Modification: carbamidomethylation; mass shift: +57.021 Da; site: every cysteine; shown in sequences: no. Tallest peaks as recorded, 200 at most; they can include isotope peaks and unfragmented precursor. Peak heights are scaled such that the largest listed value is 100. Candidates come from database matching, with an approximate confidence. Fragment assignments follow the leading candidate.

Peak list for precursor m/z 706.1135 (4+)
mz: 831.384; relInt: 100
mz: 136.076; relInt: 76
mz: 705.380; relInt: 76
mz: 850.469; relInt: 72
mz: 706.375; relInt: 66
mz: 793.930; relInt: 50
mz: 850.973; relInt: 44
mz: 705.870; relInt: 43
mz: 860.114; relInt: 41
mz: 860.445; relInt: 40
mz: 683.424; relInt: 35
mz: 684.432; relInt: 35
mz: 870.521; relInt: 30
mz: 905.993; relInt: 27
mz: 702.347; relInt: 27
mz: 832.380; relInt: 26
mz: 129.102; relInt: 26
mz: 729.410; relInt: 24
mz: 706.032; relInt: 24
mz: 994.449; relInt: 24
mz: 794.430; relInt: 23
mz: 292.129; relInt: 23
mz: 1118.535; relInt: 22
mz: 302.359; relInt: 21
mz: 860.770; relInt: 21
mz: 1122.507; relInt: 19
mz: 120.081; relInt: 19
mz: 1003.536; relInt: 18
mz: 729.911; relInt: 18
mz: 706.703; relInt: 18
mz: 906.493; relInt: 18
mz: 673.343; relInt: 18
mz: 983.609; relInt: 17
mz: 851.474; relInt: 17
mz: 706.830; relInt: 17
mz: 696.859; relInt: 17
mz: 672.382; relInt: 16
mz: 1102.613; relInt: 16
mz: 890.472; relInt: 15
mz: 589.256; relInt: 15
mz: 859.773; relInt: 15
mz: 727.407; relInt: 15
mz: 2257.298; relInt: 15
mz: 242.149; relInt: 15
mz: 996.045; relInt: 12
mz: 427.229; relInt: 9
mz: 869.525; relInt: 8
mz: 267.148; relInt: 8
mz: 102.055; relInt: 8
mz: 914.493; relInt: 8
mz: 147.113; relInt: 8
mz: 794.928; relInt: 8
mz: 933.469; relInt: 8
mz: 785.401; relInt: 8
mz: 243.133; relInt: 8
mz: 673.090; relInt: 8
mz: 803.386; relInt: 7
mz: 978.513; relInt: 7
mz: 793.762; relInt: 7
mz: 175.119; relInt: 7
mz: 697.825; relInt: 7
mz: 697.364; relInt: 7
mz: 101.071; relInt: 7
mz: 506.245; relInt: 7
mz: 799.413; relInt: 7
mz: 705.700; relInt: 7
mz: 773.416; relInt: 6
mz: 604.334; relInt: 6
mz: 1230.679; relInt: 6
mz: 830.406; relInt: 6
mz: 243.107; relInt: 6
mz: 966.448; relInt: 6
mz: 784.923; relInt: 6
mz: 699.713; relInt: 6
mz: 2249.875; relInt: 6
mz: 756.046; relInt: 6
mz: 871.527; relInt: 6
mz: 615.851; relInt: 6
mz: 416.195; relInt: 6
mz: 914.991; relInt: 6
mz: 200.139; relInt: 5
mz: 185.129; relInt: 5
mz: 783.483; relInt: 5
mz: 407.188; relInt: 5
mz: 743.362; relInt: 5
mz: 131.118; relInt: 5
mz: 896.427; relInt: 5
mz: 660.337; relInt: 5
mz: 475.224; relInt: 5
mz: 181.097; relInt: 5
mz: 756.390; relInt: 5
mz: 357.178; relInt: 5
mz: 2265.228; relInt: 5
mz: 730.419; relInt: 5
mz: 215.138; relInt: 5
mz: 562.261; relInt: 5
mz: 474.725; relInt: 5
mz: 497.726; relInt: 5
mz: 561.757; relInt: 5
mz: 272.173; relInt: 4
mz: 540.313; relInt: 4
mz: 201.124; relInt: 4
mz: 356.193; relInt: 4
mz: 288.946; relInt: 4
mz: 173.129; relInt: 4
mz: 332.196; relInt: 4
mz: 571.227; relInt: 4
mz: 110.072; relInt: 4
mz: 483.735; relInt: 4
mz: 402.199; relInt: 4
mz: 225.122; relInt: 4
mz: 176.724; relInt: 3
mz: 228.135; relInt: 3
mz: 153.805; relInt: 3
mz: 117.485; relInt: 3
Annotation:
  831.384 b7
  136.076 Y immonium
  850.469 y14(2+)
  793.930 y13(2+)
  850.973 y14(2+)+i
  905.993 y15-NH3(2+)
  702.347 b6
  832.380 b7+i
  129.102 y1-H2O
  729.410 y12(2+)
  994.449 b8
  794.430 y13(2+)+i
  292.129 int(YQ)
  1122.507 b9
  729.911 y12(2+)+i
  906.493 y15-NH3(2+)+i
  851.474 y14(2+)+2i
  672.382 y11(2+)
  1102.613 y9
  890.472 y7
  589.256 b5
  727.407 y6
  242.149 int(QL)
  996.045 y16(2+)
  102.055 E immonium
  914.493 y15(2+)
  147.113 y1
  794.928 y13(2+)+2i
  243.133 int(LE)
  803.386 a7
  101.071 Q immonium
  1230.679 y10
  966.448 a8
  784.923 y13-H2O(2+)
  615.851 y10(2+)
  416.195 b7(2+)
  914.991 y15(2+)+i
  200.139 int(NI-CO)
  407.188 b7-H2O(2+)
  357.178 int(LEN)
  730.419 y12(2+)+2i
  215.138 int(LE-CO)
  562.261 b9(2+)+i
  497.726 b8(2+)
  561.757 b9(2+)
  356.193 int(NIQ)
  110.072 H immonium
  225.122 int(LE-H2O)
  228.135 int(NI)
Call: TERSDLEYQLENIQVLYSHEKVK
Probability correct: 0.99
Mods: none; Protein match: Citron Rho-interacting kinase (CIT, O14578); Residues: 1189-1211; Organism: Homo sapiens; Neutral mass: 2820.425 Da

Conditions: Species of origin: Homo sapiens. For digestion, trypsin was used. Precursors were fragmented using HCD.